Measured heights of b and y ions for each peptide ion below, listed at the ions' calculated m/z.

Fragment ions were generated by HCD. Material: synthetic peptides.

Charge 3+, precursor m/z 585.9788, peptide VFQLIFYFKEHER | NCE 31
175.119 37 y1
247.144 27 b2
375.203 21 b3
423.217 8 y6++
441.220 13 y3
504.749 27 y7++
570.263 19 y4
578.283 62 y8++
634.825 61 y9++
691.367 99 y10++
698.358 21 y5
755.396 100 y11++
828.930 60 y12++
845.426 25 y6
1008.490 38 y7
1155.558 36 y8
1268.642 7 y9

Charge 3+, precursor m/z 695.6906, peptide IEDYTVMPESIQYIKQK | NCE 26
147.113 10 y1
243.134 79 b2
275.171 8 y2
358.161 44 b3
403.266 13 y3
504.298 3 y8++
516.350 8 y4
521.224 3 b4
617.346 86 y10++
622.272 3 b5
679.414 10 y5
682.866 66 y11++
721.340 3 b6
732.400 39 y12++
782.924 51 y13++
807.472 11 y6
852.381 2 b7
864.455 27 y14++
920.556 6 y7
921.969 100 y15++
986.490 50 y16++
1007.588 11 y8
1136.631 3 y9
1233.684 95 y10
1364.724 23 y11
1463.793 5 y12

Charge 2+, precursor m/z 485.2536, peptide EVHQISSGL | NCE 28
132.102 81 y1
189.123 100 y2
229.118 1 b2
247.622 1 b4++
276.155 26 y3
304.164 1 b5++
347.680 1 b6++
363.187 9 y4
366.177 23 b3
391.196 1 b7++
419.706 2 b8++
494.236 52 b4
604.330 1 y6
607.320 48 b5
694.352 23 b6
741.389 3 y7
781.384 8 b7
838.405 22 b8

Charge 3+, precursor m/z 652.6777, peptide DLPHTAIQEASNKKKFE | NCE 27
148.060 24 y1
229.118 22 b2
276.163 2 y4++
295.129 17 y2
326.171 4 b3
397.232 4 y6++
423.224 14 y3
438.732 3 b8++
440.748 12 y7++
463.230 9 b4
476.267 24 y8++
503.254 10 b9++
540.788 6 y9++
551.319 11 y4
564.278 10 b5
604.817 9 y10++
635.315 8 b6
661.359 7 y11++
696.878 23 y12++
747.402 70 y13++
748.399 24 b7
767.405 3 b14++
815.931 37 y14++
831.452 8 b15++
864.457 100 y15++
876.457 6 b8
880.489 13 y7
951.526 7 y8
1005.500 5 b9
1080.568 4 y9

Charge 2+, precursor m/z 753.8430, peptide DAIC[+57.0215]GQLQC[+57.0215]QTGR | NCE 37
175.119 17 y1
187.071 35 b2
232.140 23 y2
300.155 23 b3
333.188 26 y3
460.186 5 b4
461.247 18 y4
621.277 57 y5
645.266 3 b6
749.336 64 y6
758.350 2 b7
862.420 68 y7
990.479 20 y8
1047.500 100 y9
1207.531 84 y10
1320.615 3 y11

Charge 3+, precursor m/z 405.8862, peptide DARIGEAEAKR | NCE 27
152.111 2 y2++
172.090 1 b3++
175.119 24 y1
187.071 10 b2
187.629 44 y3++
252.150 7 y4++
257.143 4 b5++
287.669 80 y5++
303.214 25 y2
321.664 19 b6++
343.172 20 b3
352.190 2 y6++
357.182 6 b7++
374.251 88 y3
380.701 7 y7++
421.704 5 b8++
437.243 7 y8++
456.257 13 b4
503.294 63 y4
513.278 36 b5
515.294 19 y9++
550.812 9 y10++
574.331 41 y5
642.321 100 b6
703.373 5 y6
713.358 44 b7
760.395 4 y7
842.400 20 b8
913.437 2 b9